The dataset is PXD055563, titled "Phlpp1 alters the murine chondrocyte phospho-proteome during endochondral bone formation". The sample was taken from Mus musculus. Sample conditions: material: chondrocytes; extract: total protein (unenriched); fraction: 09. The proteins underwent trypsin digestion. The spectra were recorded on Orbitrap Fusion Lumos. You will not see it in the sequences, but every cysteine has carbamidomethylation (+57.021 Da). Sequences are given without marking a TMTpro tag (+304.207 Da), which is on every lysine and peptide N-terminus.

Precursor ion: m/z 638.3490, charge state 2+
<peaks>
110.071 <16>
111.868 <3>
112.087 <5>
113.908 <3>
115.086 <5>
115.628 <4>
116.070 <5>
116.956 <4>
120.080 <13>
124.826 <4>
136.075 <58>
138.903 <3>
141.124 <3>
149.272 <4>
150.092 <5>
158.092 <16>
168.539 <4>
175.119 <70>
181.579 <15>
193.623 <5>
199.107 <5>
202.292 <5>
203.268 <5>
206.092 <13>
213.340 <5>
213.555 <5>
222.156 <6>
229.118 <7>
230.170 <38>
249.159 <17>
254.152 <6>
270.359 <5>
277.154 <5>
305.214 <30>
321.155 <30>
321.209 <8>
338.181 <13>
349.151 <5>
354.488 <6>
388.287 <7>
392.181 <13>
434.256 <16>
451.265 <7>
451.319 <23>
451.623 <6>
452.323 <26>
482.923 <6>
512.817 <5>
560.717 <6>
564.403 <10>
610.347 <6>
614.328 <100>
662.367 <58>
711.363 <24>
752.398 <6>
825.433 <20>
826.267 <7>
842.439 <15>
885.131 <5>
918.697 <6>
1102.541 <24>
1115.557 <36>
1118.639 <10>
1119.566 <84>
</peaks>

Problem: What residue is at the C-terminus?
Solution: Arginine [R].

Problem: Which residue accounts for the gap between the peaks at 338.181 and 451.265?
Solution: Observed difference: 113.084. Matching residue: leucine or isoleucine (L/I). Residue mass: 113.084.

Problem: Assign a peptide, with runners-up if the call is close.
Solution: EIDYIYR, probability 95%

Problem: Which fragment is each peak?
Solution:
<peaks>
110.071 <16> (?)
111.868 <3> (?)
112.087 <5> (imm R-NH3)
113.908 <3> (?)
115.086 <5> (?)
115.628 <4> (?)
116.070 <5> (?)
116.956 <4> (?)
120.080 <13> (?)
124.826 <4> (?)
136.075 <58> (imm Y)
138.903 <3> (?)
141.124 <3> (?)
149.272 <4> (?)
150.092 <5> (?)
158.092 <16> (y1-NH3)
168.539 <4> (?)
175.119 <70> (y1)
181.579 <15> (?)
193.623 <5> (?)
199.107 <5> (?)
202.292 <5> (?)
203.268 <5> (?)
206.092 <13> (?)
213.340 <5> (?)
213.555 <5> (?)
222.156 <6> (?)
229.118 <7> (internal ID)
230.170 <38> (?)
249.159 <17> (internal YI-CO)
254.152 <6> (?)
270.359 <5> (?)
277.154 <5> (internal YI)
305.214 <30> (whole tag)
321.155 <30> (y2-NH3)
321.209 <8> (?)
338.181 <13> (y2)
349.151 <5> (?)
354.488 <6> (?)
388.287 <7> (?)
392.181 <13> (internal IDY)
434.256 <16> (b1)
451.265 <7> (y3)
451.319 <23> (?)
451.623 <6> (?)
452.323 <26> (?)
482.923 <6> (?)
512.817 <5> (?)
560.717 <6> (?)
564.403 <10> (?)
610.347 <6> (?)
614.328 <100> (y4)
662.367 <58> (b3)
711.363 <24> (?)
752.398 <6> (?)
825.433 <20> (b4)
826.267 <7> (?)
842.439 <15> (y6)
885.131 <5> (?)
918.697 <6> (?)
1102.541 <24> (?)
1115.557 <36> (?)
1118.639 <10> (?)
1119.566 <84> (?)
</peaks>

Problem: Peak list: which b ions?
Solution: b1, b3 and b4.

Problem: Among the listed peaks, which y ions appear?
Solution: y1, y2, y3, y4 and y6.

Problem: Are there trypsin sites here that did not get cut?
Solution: It has none.

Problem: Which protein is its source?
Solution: Complex I assembly factor TIMMDC1, mitochondrial (Timmdc1, Q8BUY5), residues 73 to 79.